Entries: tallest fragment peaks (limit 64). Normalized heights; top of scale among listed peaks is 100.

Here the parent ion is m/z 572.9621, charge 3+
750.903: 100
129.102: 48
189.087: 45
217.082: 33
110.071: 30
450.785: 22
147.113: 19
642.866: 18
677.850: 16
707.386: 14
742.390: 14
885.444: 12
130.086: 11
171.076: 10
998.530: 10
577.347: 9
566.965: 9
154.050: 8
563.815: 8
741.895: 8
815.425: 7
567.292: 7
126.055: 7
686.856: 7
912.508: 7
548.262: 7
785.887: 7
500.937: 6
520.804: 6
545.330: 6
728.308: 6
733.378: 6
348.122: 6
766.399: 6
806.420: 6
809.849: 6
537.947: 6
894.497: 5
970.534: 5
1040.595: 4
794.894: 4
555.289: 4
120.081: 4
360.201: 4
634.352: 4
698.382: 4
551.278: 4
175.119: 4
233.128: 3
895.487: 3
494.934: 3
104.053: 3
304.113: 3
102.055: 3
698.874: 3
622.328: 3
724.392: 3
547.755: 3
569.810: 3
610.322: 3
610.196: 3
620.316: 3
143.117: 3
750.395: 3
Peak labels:
  147.113 y1 +K
  912.508 y7
  1040.595 y8 +K
  520.804 y8^2
  577.347 y9^2 +L
  642.866 y10^2 +M
  707.386 y11^2 +E
  750.903 y12^2 +S
  500.937 y12^3
  815.425 y13^2 +E
  217.082 b2 +SE
  304.113 b3 +S
  785.887 b13^2
  129.102 y1-H2O
  130.086 y1-NH3
  895.487 y7-NH3
  634.352 y10-NH3^2
  698.382 y11-H2O^2
  698.874 y11-NH3^2
  741.895 y12-H2O^2
  742.390 y12-NH3^2
  806.420 y13-H2O^2
  189.087 a2
  566.965 parent-H2O^3
  567.292 parent-NH3^3
  348.122 internal SEM
  102.055 Imm-E
  104.053 Imm-M
  120.081 Imm-F
Top hit: SESEMLKYRNFGKK - 0.99
PTMs: none
Theoretical neutral mass: 1715.8665 Da
Error: -1.2 ppm
Bonds covered: 8 of 13
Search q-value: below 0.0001
Taxon: Akkermansia muciniphila
Measured neutral mass: 1715.864 Da

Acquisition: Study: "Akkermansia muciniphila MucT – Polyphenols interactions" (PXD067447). The sample material stems from Akkermansia muciniphila ATCC BAA-835. Experimental condition: strain: MucT (ATCC BAA-835); material: cells; medium: basal medium; treatment: vehicle control; time: 21 h. Protease for the digest: trypsin. MS/MS on Orbitrap Exploris 480, fragmentation by HCD.